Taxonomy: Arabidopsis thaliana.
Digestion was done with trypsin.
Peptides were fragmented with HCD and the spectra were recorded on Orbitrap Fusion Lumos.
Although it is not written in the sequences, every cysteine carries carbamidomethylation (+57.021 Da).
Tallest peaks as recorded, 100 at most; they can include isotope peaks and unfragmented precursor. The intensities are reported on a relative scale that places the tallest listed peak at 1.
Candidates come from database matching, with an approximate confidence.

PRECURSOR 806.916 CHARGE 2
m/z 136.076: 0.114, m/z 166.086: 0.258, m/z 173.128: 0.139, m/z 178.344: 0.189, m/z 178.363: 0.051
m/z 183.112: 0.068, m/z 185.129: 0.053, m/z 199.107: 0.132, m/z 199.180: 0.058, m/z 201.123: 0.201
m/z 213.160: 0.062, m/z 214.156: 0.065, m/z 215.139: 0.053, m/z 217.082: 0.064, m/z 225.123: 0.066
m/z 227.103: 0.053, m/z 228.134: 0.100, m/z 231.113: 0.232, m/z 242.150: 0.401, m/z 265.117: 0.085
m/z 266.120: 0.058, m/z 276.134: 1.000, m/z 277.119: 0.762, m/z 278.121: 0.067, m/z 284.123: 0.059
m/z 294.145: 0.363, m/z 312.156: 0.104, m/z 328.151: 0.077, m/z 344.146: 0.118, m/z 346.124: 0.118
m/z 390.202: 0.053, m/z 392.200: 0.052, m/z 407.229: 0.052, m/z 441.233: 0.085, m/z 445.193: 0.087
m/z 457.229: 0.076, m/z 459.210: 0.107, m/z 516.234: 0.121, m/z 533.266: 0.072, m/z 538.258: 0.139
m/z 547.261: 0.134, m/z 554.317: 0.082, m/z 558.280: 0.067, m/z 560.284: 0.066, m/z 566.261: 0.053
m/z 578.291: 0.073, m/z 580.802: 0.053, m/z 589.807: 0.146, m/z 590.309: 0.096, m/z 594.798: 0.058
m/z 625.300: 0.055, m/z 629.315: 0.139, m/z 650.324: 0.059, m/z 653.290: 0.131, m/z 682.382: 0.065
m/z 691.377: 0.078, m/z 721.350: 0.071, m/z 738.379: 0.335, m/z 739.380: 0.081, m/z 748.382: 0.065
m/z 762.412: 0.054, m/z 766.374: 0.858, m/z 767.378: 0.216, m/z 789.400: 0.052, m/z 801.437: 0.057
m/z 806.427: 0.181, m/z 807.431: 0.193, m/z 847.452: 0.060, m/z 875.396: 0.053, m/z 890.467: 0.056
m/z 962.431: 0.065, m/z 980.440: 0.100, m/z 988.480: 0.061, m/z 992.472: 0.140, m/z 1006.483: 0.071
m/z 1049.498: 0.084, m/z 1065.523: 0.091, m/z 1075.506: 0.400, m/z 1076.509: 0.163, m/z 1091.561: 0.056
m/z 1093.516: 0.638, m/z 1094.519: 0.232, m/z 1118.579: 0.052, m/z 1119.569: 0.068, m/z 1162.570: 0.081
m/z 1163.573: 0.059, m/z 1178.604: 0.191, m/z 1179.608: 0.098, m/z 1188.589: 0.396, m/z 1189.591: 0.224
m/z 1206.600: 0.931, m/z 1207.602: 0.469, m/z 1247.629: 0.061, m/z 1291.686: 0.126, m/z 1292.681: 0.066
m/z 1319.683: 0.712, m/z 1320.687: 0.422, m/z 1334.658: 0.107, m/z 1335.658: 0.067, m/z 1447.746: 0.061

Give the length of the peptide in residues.
Peptide length = 14 residues.

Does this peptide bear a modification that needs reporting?
No, there is none to report.

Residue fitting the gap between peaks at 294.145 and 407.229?
Difference 113.084, in line with leucine or isoleucine (L/I) (residue mass 113.084).

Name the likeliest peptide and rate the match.
ISEEVAHPETLLQF
Estimated probability: 0.99

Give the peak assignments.
- y2-H2O, 276.134
- b11, 1206.600
- b7, 766.374
- y2-NH3, 277.119
- b12, 1319.683
- b10, 1093.516
- b11 isotope, 1207.602
- b12 isotope, 1320.687
- int LQ, 242.150
- b10-H2O, 1075.506
- b11-H2O, 1188.589
- y2, 294.145
- a7, 738.379
- y1, 166.086
- b10 isotope, 1094.519
- b11-H2O isotope, 1189.591
- b7 isotope, 767.378
- b2, 201.123
- a11, 1178.604
- b10-H2O isotope, 1076.509
- b9, 992.472
- a2, 173.128
- b10-H2O++, 538.258
- b6, 629.315
- b10++, 547.261
- int PE-CO, 199.107
- a12, 1291.686
- int SEE, 346.124
- b4, 459.210
- b3-H2O, 312.156
- a11 isotope, 1179.608
- a10, 1065.523
- int SEEV, 445.193
- int PETL, 441.233
- int PETLL, 554.317
- a7 isotope, 739.380
- int PET, 328.151
- b2-H2O, 183.112
- y2-NH3 isotope, 278.121
- b5, 558.280
- a12 isotope, 1292.681
- int PETLLQ, 682.382
- int LQ-CO, 214.156
- int SE, 217.082
- b13, 1447.746
- y7, 847.452
- b11-H2O++, 594.798
- int TL, 215.139
- int PE, 227.103
- y3-NH3, 390.202
- y3, 407.229

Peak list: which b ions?
b2, b4, b5, b6, b7, b9, b10, b11, b12 and b13.